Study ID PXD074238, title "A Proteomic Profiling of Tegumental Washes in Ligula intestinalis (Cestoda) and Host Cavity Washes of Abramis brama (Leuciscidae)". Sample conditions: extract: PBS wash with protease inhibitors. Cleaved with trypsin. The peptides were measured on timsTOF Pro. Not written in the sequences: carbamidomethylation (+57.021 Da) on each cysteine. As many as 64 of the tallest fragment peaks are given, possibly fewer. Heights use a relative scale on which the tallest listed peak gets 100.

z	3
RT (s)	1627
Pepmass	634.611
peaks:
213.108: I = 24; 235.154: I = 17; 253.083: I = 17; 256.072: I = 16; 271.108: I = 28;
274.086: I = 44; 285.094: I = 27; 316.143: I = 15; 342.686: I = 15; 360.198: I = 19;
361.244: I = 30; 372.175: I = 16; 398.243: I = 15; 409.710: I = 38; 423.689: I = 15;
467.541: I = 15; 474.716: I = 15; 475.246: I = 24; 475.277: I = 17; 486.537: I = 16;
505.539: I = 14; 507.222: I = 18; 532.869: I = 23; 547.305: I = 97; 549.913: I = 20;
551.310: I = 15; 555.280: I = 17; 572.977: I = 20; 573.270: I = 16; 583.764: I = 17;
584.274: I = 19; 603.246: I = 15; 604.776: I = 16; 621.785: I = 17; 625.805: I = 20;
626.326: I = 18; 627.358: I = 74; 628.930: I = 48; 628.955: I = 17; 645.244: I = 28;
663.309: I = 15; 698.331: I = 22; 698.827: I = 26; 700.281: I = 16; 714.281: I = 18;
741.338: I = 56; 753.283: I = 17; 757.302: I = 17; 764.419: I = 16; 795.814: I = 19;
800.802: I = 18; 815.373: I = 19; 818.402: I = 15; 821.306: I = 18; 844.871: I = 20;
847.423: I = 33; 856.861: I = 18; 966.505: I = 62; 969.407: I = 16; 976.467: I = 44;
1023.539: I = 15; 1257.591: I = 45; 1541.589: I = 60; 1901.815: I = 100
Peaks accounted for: y3 +TIK at 361.244, y5 +GE at 547.305, y6(2+) +H at 342.686, y7 +Y at 847.423, y8 +E at 976.467, y11 +GSH at 1257.591, y13(2+) +SH at 741.338, b2 +(fo)-MN at 274.086, b5 +FSH at 645.244, b13 at 1541.589, b2-H2O at 256.072, prec-NH3(3+) at 628.930, prec at 1901.815
Potential peptides:
- (fo)-MNFSHGSHEYHGETIK, 85%
Mods: formylation on the N-terminus | Molecular formula: C82H116N24O27S | Calculated mass: 1900.8162 Da | Cleavages seen: 8 of 15 | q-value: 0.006